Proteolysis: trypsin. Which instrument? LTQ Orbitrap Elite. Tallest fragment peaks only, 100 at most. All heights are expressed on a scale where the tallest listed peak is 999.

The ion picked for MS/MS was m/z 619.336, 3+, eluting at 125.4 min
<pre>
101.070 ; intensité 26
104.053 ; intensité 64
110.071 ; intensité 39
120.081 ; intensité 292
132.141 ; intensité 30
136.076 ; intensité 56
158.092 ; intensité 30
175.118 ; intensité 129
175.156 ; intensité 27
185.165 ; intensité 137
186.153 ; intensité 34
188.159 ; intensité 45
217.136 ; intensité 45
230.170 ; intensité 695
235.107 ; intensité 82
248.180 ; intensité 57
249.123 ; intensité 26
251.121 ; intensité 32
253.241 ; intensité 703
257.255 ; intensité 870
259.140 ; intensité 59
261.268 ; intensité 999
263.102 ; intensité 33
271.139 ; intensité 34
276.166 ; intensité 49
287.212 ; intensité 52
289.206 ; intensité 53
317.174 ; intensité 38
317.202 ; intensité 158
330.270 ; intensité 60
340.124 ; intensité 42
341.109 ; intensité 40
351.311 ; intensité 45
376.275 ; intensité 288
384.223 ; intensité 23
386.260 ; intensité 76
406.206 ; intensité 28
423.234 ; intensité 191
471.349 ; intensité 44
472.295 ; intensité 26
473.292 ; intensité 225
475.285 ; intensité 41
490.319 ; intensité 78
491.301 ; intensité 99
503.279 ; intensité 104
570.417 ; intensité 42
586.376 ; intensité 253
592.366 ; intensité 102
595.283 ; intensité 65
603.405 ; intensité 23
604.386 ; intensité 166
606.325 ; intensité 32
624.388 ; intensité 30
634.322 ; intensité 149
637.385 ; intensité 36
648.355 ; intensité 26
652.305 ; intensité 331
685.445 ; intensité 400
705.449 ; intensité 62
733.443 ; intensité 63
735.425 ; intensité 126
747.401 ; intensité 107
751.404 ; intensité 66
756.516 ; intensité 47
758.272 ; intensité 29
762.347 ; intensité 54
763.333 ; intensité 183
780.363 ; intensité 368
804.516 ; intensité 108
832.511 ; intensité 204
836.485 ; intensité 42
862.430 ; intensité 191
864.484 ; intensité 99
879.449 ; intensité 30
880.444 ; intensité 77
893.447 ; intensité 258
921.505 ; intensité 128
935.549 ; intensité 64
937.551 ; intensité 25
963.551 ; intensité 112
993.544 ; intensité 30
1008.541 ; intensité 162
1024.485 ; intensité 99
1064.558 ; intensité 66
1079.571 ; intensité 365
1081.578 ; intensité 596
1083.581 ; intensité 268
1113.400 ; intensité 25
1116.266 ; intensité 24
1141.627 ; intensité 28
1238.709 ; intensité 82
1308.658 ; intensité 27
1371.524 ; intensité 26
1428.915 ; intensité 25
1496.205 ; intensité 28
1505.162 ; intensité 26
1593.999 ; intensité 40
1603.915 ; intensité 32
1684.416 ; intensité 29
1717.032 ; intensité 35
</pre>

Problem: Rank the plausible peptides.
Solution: VIK[TMT6plex]DFMIQGGDFTR, high

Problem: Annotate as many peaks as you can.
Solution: {"imm Q": 101.070, "imm M": 104.053, "imm F": 120.081, "y1-NH3": 158.092, "y1": 175.118, "a2": 185.165, "tag ion": 230.170, "y2-NH3": 259.140, "y2": 276.166, "y3-NH3": 406.206, "y3": 423.234, "b3": 570.417, "internal-IK[TMT6plex]D": 586.376, "y5": 595.283, "y6": 652.305, "b4": 685.445, "internal-IK[TMT6plex]DF": 733.443, "internal-K[TMT6plex]DFM": 751.404, "y7-H2O": 762.347, "y7-NH3": 763.333, "y7": 780.363, "a5": 804.516, "b5": 832.511, "y8": 893.447, "b6": 963.551, "y9": 1024.485}

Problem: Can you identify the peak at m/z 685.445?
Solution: You are looking at b4 at m/z 685.445, which corresponds to the first 4 residues (VIKD), charge 1+.